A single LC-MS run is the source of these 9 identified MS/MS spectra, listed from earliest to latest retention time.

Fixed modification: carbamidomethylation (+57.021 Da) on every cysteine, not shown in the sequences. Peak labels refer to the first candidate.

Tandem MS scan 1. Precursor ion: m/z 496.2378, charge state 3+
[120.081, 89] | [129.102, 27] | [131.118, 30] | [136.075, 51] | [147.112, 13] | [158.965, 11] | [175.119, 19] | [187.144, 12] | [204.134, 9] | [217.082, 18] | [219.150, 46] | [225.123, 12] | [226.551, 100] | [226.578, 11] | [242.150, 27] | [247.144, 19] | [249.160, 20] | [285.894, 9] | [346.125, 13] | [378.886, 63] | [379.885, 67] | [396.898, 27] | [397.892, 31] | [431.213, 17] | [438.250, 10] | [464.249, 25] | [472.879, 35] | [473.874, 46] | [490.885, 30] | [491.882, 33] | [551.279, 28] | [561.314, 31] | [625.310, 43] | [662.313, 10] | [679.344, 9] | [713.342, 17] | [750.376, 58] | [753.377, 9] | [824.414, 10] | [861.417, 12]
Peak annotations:
120.08 → imm F
129.10 → y1-18
147.11 → y1
219.15 → a2
247.14 → b2
346.13 → internal-SEE
431.21 → y3
561.31 → y5-64
625.31 → y5
753.38 → y7
824.41 → y8
Best candidate: FVASEEAGAPPM(ox)HK (90%)
Theoretical neutral mass: 1485.6922 Da
Share of listed intensity explained: 28%
Cleavages seen: 6 of 13
Stretches of unproven order: F1-V2, A3-E6, G8-A9, M12-H13

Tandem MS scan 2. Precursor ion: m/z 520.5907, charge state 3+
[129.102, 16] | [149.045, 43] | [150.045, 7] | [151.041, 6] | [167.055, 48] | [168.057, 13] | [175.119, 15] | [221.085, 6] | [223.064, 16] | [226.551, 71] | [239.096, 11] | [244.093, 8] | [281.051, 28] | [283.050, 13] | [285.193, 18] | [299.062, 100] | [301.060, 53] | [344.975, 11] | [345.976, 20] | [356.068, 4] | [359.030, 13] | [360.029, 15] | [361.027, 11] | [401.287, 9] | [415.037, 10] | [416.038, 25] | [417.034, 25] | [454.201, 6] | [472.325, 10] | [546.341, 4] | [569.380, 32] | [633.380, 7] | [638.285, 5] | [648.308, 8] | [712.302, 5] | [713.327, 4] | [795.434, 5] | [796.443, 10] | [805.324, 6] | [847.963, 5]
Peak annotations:
175.12 → y1
285.19 → y5(2+)
401.29 → y3
472.33 → y4
569.38 → y5
805.32 → b7
Best candidate: TKTEDDDADPALLR (90%)
Theoretical neutral mass: 1558.7475 Da
Share of listed intensity explained: 12%
Cleavages seen: 5 of 13
Stretches of unproven order: T1-D7, A8-D9

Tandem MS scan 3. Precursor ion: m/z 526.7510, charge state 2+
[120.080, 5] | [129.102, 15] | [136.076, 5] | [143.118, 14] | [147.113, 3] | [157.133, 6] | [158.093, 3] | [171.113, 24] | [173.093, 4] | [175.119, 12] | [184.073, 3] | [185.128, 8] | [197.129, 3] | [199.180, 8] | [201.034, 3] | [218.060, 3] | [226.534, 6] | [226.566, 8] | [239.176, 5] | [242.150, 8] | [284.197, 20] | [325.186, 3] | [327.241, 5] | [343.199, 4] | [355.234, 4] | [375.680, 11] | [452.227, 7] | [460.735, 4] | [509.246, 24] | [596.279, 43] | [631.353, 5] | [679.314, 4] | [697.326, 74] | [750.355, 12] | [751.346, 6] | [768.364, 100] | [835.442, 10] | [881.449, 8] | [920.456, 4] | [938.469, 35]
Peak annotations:
120.08 → imm F
158.09 → y1-17
175.12 → y1
218.06 → b2
631.35 → y5
835.44 → y7
Best candidate: GCGFTLQNR (90%)
Theoretical neutral mass: 1051.4869 Da
Share of listed intensity explained: 7%
Cleavages seen: 3 of 8
Stretches of unproven order: G1-C2, G3-F4, T5-N8
Probable co-eluting peptide: LGIATSGGGYR (2+, m/z 526.28): b2 171.11, b3 284.20, b4 355.23, y4 452.23, y5 509.25, y6 596.28, y7 697.33, y8 768.36, y9 881.45, y10 938.47

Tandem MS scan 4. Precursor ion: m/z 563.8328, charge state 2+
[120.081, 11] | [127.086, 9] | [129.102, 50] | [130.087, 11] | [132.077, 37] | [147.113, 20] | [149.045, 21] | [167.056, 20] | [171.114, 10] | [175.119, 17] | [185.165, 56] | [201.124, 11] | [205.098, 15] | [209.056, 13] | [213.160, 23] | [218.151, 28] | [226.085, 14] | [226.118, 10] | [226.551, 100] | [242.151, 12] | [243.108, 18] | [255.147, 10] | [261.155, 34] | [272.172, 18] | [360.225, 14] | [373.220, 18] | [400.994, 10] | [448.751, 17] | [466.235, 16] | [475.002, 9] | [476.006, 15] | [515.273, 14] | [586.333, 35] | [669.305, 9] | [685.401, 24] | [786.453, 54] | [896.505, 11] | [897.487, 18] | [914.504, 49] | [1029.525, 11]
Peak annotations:
175.12 → y1
185.17 → a2
213.16 → b2
255.15 → y2-17
272.17 → y2
373.22 → y3
448.75 → y8-18(2+)
586.33 → y5
685.40 → y6
786.45 → y7
896.51 → y8-18
897.49 → y8-17
914.50 → y8
Best candidate: VLQTVNVTPR (99%)
Theoretical neutral mass: 1125.6506 Da
Share of listed intensity explained: 39%
Cleavages seen: 7 of 9
Stretches of unproven order: V1-L2, N6-V7

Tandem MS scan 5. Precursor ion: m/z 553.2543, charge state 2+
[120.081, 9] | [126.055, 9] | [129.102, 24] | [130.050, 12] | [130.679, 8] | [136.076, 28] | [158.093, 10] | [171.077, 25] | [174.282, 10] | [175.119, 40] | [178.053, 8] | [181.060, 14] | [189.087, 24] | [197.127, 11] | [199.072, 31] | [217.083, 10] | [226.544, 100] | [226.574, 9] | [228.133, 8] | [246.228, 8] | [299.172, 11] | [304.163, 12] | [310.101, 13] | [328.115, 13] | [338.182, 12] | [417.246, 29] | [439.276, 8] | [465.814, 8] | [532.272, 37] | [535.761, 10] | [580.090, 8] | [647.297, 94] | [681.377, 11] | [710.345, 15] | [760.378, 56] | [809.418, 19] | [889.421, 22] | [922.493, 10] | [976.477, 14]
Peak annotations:
158.09 → y1-17
175.12 → y1
189.09 → a2
199.07 → b2-18
217.08 → b2
304.16 → y2
328.12 → b3-18
417.25 → y3
532.27 → y4
647.30 → y5
760.38 → y6
889.42 → y7
976.48 → y8
Best candidate: ESELDDLER (99%)
Theoretical neutral mass: 1104.4935 Da
Share of listed intensity explained: 49%
Cleavages seen: 8 of 8
Stretches of unproven order: none

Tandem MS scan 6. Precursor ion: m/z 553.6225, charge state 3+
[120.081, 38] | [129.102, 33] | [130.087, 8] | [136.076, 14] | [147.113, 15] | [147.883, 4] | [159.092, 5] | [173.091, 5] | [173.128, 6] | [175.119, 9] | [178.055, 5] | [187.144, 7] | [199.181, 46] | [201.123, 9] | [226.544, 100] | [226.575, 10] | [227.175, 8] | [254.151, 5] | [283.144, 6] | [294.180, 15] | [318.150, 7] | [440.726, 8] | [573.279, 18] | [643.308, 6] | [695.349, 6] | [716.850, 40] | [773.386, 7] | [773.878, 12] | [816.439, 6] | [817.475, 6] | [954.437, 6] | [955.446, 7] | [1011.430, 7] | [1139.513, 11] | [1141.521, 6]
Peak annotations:
120.08 → imm F
129.10 → y1-18
130.09 → y1-17
136.08 → imm Y
147.11 → y1
199.18 → a2
227.18 → b2
294.18 → y2
643.31 → y11(2+)
695.35 → y6
716.85 → y12(2+)
773.39 → y13(2+)
Best candidate: IIFYRDGVSEGQFK (90%)
Theoretical neutral mass: 1657.8464 Da
Share of listed intensity explained: 47%
Cleavages seen: 6 of 13
Stretches of unproven order: Y4-V8, S9-Q12

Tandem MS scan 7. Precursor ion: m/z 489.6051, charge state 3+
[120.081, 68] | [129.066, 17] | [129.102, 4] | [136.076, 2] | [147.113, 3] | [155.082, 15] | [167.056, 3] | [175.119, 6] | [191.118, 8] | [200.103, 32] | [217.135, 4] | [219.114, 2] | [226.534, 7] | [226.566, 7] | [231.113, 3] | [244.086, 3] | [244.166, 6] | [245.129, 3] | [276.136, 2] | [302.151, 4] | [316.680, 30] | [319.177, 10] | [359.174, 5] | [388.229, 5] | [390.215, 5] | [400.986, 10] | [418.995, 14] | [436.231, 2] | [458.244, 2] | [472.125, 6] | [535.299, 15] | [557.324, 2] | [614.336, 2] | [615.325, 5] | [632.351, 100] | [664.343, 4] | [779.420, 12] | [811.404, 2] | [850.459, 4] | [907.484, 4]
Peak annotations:
120.08 → imm F
129.10 → y1-18
147.11 → y1
244.17 → y2
436.23 → b5
458.24 → y8-17(2+)
535.30 → b6
664.34 → b7
811.40 → b8
Best candidate: HLAGGVEFVEAIPK (99%)
Theoretical neutral mass: 1465.7929 Da
Share of listed intensity explained: 25%
Cleavages seen: 6 of 13
Stretches of unproven order: H1-G5, V9-I12
Probable co-eluting peptide: AGAFPFNVR (2+, m/z 489.76): b2 129.07, y1 175.12, b3 200.10, y3 388.23, y5 632.35, y6 779.42, y7 850.46, y8 907.48

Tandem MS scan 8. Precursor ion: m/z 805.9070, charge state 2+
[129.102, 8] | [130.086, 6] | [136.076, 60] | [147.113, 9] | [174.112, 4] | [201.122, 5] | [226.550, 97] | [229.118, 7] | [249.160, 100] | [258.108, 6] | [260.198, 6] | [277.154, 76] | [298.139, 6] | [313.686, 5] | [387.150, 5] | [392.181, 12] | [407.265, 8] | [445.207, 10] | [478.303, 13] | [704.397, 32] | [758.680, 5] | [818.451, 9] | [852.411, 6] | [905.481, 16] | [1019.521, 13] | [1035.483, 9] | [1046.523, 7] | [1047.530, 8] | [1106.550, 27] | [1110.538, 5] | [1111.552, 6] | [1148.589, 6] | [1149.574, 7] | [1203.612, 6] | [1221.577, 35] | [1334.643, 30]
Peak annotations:
129.10 → y1-18
130.09 → y1-17
136.08 → imm Y
147.11 → y1
201.12 → internal-ID-28
229.12 → internal-ID
249.16 → a2
260.20 → y2
277.15 → b2
298.14 → internal-PEA
392.18 → internal-YID
407.27 → y3
445.21 → internal-PEAF
478.30 → y4
704.40 → y6
818.45 → y7
905.48 → y8
1019.52 → y9
1106.55 → y10
1221.58 → y11
1334.64 → y12
Best candidate: IYIDSNSNPEAFLK (99%)
Theoretical neutral mass: 1609.7988 Da
Share of listed intensity explained: 73%
Cleavages seen: 11 of 13
Stretches of unproven order: I1-Y2, P9-E10

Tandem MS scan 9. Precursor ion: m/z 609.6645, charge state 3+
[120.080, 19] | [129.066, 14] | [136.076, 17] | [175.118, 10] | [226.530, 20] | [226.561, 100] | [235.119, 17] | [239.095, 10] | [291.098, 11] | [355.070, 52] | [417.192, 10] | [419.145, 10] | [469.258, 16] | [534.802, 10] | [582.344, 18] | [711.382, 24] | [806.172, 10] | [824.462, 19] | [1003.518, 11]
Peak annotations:
120.08 → imm F
129.07 → b2
175.12 → y1
469.26 → y3
582.34 → y4
711.38 → y5
824.46 → y6
1003.52 → b10
Best candidate: GAVTPHTEPLLELFFR (90%)
Theoretical neutral mass: 1825.9727 Da
Share of listed intensity explained: 33%
Cleavages seen: 6 of 15
Stretches of unproven order: G1-A2, V3-L10

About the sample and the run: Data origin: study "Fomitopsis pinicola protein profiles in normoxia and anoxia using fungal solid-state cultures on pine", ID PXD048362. Sample: Fomitopsis pinicola. Peptides were produced with trypsin as the protease. Note that the instrument was Orbitrap Exploris 480.